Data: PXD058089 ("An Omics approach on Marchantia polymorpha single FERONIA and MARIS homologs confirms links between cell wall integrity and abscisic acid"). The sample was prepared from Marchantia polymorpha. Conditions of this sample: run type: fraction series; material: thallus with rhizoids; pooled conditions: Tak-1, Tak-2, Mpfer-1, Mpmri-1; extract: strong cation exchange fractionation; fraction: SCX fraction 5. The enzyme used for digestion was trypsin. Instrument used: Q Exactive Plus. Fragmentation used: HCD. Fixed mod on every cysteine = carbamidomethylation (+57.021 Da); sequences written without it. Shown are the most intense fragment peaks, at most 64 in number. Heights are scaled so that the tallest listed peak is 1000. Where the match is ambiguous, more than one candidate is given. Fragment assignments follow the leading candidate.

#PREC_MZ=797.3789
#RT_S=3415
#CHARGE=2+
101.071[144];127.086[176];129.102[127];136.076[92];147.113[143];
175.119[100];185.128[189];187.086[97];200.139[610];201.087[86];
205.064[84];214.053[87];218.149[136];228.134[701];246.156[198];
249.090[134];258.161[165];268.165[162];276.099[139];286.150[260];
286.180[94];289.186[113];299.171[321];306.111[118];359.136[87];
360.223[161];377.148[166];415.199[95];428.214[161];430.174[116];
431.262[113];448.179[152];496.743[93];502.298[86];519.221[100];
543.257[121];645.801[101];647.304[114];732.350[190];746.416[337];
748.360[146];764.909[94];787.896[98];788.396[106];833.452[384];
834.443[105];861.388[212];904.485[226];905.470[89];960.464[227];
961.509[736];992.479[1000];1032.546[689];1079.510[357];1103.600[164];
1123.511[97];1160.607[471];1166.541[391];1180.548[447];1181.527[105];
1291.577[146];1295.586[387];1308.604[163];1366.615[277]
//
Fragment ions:
y1 +R: 175.12
y2 +A: 246.16
y6: 647.30
y7 +T: 748.36
y9 +PF: 992.48
y9^2: 496.74
y10 +S: 1079.51
y11 +S: 1166.54
y12 +E: 1295.59
y13 +A: 1366.62
b2 +NL: 228.13
b3 +A: 299.17
b4 +E: 428.21
y5-NH3: 543.26
a2: 200.14
immonium Q: 101.07
Suggested sequence: NLAESSPFTSAQDAR
Posterior probability: 0.99
Other contenders: none in contention
Molecular formula: C66H104N20O26 | Intensity explained: 37% | Bond coverage: 9 of 14 | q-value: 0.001 | Observed mass: 1592.743 Da | Residues whose order the peaks leave open: N1-L2, P7-F8, S10-D13